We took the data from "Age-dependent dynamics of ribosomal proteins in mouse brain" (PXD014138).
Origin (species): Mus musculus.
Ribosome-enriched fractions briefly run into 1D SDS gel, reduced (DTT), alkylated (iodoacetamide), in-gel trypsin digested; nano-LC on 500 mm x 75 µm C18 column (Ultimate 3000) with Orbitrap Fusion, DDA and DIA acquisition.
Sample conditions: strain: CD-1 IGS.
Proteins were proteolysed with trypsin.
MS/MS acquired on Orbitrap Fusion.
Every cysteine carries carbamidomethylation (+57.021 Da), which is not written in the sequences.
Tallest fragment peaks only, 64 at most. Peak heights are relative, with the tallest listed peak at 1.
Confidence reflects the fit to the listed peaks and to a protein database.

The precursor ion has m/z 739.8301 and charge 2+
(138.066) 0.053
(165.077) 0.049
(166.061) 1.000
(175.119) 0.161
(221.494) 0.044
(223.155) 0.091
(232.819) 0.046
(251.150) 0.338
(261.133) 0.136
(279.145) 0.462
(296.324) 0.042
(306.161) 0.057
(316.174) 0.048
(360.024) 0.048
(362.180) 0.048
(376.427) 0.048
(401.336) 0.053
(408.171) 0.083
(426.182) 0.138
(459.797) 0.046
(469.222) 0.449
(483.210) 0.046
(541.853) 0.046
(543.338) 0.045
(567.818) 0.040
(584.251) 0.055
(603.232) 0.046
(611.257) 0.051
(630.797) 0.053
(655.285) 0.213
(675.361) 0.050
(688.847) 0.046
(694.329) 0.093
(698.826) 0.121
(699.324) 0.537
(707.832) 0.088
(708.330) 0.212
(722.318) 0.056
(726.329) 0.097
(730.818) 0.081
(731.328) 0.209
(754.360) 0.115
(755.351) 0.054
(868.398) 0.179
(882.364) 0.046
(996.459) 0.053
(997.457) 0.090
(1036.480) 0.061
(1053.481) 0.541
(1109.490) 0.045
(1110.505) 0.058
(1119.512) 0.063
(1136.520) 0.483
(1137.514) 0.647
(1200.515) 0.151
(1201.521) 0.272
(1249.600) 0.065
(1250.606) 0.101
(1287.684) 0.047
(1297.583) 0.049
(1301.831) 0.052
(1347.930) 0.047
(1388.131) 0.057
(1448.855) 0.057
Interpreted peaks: y1 +R (175.12) | y2 +M (306.16) | y3 +Y (469.22) | y4 +D (584.25) | y5 +A (655.29) | y6 +V (754.36) | y7 +N (868.40) | y8 +Q (996.46) | y9 +G (1053.48) | y10 +M[Oxidation] (1200.52) | b1 +[Formyl]-H (166.06) | b2 +I (279.15) | b3 +M[Oxidation] (426.18) | b4 +G (483.21) | b5 +Q (611.26) | y10-CH4SO (1136.52) | y11-CH4SO (1249.60) | b2-H2O (261.13) | b3-CH4SO (362.18) | b3-H2O (408.17) | a1 (138.07) | a2 (251.15) | parent-CH4SO²⁺ (707.83) | parent-H2O²⁺ (730.82) | y10-CH4SO 13C (1137.51)
Proposed sequence: [Formyl]-HIM[Oxidation]GQNVADYMR, probability 0.90
Modified residues: formylation on the N-terminus and oxidation on M3 | Molecular formula: C61H95N19O20S2 | Calculated mass: 1477.6442 Da | Error: +1.0 ppm | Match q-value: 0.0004 | Species: Mus musculus | Measured neutral mass: 1477.646 Da | Order taken from the database: none